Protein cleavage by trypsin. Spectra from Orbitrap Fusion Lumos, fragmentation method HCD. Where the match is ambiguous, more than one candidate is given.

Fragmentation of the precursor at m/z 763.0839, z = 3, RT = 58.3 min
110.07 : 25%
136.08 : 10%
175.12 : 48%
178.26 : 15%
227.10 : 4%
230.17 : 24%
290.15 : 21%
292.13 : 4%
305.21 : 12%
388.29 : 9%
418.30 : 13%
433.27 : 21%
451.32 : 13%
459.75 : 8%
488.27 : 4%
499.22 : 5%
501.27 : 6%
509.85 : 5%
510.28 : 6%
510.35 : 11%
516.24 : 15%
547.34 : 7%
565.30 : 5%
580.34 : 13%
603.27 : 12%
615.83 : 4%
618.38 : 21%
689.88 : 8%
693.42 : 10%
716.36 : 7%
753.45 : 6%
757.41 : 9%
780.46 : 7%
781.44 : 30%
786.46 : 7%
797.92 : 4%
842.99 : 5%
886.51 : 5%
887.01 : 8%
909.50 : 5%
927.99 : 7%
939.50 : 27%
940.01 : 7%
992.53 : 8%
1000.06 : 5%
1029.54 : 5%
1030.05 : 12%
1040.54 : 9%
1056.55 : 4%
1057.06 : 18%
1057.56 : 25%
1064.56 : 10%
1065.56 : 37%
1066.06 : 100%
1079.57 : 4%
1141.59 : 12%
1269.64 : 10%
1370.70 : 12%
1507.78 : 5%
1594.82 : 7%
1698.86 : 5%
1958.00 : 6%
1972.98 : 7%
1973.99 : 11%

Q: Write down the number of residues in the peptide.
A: It has 14 residues.

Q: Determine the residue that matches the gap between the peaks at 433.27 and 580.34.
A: The difference is 147.07, which corresponds to phenylalanine (F), residue mass 147.07.

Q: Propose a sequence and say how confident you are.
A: [TMTpro]-QFLSETEK[TMTpro]LSPEDR
Probability correct: 0.99

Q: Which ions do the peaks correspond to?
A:
mz,ion
175.12,y1+
290.15,y2+
433.27,b1+
516.24,y4+
580.34,b2+
305.21,intact tag
603.27,y5+
693.42,b3+
757.41,precursor-NH3+++
887.01,b10++ M+1
689.88,y9++
716.36,y6+
927.99,y13++
780.46,b4+
786.46,b8++
1594.82,y11+
909.50,b5+
499.22,y4-NH3+
842.99,b9++
886.51,b10++
797.92,y11++
Apparently also in the isolation window: [TMTpro]-LEAYHTQTTPLVEYYR/3 at m/z 763.40, with b2+ 547.34, b3+ 618.38, b4+ 781.44, y7+ 939.50, y8+ 1040.54, y9+ 1141.59, y10+ 1269.64, y11+ 1370.70